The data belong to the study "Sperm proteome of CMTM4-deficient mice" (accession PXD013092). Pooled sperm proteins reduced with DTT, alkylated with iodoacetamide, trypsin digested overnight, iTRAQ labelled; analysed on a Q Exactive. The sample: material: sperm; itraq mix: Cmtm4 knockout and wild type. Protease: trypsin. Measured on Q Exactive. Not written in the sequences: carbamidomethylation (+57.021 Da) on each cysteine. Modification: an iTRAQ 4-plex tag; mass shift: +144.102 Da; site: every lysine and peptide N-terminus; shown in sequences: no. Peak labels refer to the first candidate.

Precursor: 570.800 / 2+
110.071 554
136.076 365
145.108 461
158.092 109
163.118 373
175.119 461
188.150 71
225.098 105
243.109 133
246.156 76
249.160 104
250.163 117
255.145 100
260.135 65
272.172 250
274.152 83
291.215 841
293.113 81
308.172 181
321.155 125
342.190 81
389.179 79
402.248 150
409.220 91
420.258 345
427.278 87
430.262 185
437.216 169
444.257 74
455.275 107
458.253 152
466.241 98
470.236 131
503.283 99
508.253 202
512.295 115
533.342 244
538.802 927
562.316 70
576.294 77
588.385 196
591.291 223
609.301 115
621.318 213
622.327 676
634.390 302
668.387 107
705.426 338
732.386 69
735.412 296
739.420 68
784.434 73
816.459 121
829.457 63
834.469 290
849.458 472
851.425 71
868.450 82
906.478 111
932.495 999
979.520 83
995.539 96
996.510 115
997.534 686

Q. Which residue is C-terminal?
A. Arginine (R)

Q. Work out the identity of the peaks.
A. y1 175.119, y3 409.220, y4 466.241, y6 622.327, y7 735.412, y8 849.458, b4 576.294, b6 732.386, y1-NH3 158.092, y2-NH3 321.155, b2-CH4SO 342.190, b3-CH4SO 455.275, b4-CH4SO 512.295, b6-CH4SO 668.387, b7-CH4SO 739.420, p-CH4SO++ 538.802, immonium Y 136.076, whole tag 145.108

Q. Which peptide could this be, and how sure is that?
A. M(+15.99)NLGVGAYR, 99%